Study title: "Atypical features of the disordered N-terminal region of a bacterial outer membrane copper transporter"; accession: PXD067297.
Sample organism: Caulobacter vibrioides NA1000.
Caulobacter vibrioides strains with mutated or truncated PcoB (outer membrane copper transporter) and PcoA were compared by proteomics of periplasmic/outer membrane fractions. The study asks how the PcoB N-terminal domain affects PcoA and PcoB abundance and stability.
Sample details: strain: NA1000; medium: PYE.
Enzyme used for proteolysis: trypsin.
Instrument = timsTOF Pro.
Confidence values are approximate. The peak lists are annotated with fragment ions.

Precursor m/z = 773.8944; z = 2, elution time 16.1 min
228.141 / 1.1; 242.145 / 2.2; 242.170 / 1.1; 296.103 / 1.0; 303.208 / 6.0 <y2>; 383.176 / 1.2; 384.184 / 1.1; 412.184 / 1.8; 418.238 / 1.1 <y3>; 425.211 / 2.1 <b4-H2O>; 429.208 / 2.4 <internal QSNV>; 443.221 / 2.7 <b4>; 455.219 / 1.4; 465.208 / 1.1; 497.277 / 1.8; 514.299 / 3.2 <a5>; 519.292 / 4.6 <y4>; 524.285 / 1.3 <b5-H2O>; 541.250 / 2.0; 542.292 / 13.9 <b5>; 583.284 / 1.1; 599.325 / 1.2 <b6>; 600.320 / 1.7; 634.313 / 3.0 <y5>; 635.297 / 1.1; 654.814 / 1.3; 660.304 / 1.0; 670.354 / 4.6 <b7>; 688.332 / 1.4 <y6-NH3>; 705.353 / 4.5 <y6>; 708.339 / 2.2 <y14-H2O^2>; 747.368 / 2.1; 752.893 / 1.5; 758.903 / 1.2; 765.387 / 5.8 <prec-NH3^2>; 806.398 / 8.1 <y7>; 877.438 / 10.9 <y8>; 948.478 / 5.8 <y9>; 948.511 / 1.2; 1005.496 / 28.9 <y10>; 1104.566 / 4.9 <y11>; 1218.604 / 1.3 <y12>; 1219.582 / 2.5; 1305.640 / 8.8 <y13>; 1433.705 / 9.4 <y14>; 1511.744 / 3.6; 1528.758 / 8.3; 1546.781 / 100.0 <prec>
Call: IQSNVGAATADTDKR (confidence 0.99)
Precursor error: -0.3 ppm
Backbone bonds with an ion: 13 of 14
Protein: Ferrichrome-iron receptor (CCNA_01856, A0A0H3C999)
Protein positions: 481-495
Measured neutral mass: 1545.774 Da
Order not shown by the fragments: K14-R15